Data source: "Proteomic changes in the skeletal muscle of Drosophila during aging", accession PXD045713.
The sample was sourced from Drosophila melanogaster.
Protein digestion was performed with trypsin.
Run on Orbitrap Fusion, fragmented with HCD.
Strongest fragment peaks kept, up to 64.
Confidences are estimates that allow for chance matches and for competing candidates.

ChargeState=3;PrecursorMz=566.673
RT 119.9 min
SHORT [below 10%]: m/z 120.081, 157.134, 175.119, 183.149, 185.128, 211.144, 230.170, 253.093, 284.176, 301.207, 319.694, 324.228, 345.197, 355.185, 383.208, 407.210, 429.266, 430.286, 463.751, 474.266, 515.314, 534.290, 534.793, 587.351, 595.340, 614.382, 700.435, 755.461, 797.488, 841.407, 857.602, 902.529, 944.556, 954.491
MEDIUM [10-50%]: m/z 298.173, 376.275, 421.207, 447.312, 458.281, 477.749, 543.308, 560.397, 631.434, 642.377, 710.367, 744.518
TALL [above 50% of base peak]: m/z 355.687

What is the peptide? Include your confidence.
[+229.1629]-DLHDMLLALAK[+229.1629]
Certainty: 99%
Alternative assignments: none found

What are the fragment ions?
157.134 int(LA-28)
185.128 int(LA)
230.170 intact tag
253.093 int(HD)
298.173 b3^2
345.197 b1
355.687 b4^2
376.275 y1
421.207 b5^2
430.286 a2
447.312 y2
458.281 b2
477.749 b6^2
534.290 b7^2
534.793 b7^2 M+1
560.397 y3
595.340 b3
631.434 y4
710.367 b4
744.518 y5
841.407 b5
857.602 y6
954.491 b6

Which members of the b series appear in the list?
b1, b2, b3, b4, b5, b6 and b7.

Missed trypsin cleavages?
It has none.

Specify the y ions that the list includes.
y1, y2, y3, y4, y5 and y6.

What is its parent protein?
Rhea, isoform B (rhea, Q9VSL8), residues 681 to 691.